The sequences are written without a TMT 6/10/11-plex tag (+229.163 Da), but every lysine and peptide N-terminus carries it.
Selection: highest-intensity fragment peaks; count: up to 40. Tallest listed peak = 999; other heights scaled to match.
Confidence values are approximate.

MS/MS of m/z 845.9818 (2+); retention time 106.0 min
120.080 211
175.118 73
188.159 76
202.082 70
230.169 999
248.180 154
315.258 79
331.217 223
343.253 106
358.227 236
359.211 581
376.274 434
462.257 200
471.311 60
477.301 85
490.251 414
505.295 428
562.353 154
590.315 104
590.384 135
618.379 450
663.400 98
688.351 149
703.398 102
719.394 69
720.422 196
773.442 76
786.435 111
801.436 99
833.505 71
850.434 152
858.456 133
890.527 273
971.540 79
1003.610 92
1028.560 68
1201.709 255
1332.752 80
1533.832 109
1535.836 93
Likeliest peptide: EMPTLGLGTWK, probability 99%
PTMs: only the fixed ones
Formula: C72[13C]8H129N15[15N]2O20S
Theoretical neutral mass: 1689.9530 Da
Matched intensity: 63%
Bond coverage: 9 of 10
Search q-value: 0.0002
Species: Drosophila melanogaster
Precursor neutral mass: 1689.949 Da
Order not shown by the fragments: P3-T4
Labelled peaks: intact tag at 230.169; a1 at 331.217; b1 at 359.211; y1 at 376.274; a2 at 462.257; b2 at 490.251; y2 at 562.353; y3 at 663.400; b4 at 688.351; y4-NH3 at 703.398; y4 at 720.422; a5 at 773.442; b5 at 801.436; y5 at 833.505; b6 at 858.456; y6 at 890.527; b7 at 971.540; y7 at 1003.610; b8 at 1028.560; y9 at 1201.709; y10 at 1332.752

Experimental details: The sample derives from Drosophila melanogaster. Sample details: run type: fraction series; strain: w1118; material: thorax (skeletal muscle), male; mixed conditions: age 1 week and 8 weeks; fraction: 5. Protease for the digest: trypsin. Instrument and fragmentation method: Orbitrap Fusion, HCD.